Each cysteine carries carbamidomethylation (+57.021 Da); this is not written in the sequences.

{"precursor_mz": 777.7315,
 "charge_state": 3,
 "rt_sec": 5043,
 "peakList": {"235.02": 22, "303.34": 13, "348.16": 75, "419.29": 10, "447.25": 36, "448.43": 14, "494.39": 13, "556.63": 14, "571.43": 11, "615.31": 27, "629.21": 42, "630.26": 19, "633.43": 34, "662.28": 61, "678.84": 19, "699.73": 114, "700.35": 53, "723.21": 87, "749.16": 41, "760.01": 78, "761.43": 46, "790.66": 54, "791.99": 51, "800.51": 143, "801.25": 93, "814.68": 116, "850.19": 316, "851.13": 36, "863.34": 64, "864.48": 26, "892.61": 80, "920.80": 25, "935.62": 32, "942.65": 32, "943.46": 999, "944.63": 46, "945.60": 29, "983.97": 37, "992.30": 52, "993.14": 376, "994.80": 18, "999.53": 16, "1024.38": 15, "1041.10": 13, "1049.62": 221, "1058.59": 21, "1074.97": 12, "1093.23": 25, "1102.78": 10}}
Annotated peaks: y13^2+ (800.51) | y14^2+ +V (850.19) | y15^2+ +W (943.46) | y15^3+ (629.21) | y17^3+ +LV (699.73) | b2 +SF (235.02) | b3 +L (348.16) | b4 +V (447.25) | b5 +W (633.43) | b18^2+ (1093.23) | b5-H2O (615.31) | b18-H2O^3+ (723.21) | b4 M+1 (448.43)
ID: SFLVWVNEEDHLRVISMEK (near certain, 99%)
Chemical formula: C105H163N27O31S
Monoisotopic mass: 2330.1729 Da
Bonds covered: 6 of 18

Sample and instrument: Peptides were produced with trypsin as the protease. Low-resolution MS/MS; allow 0.5 m/z on fragment masses.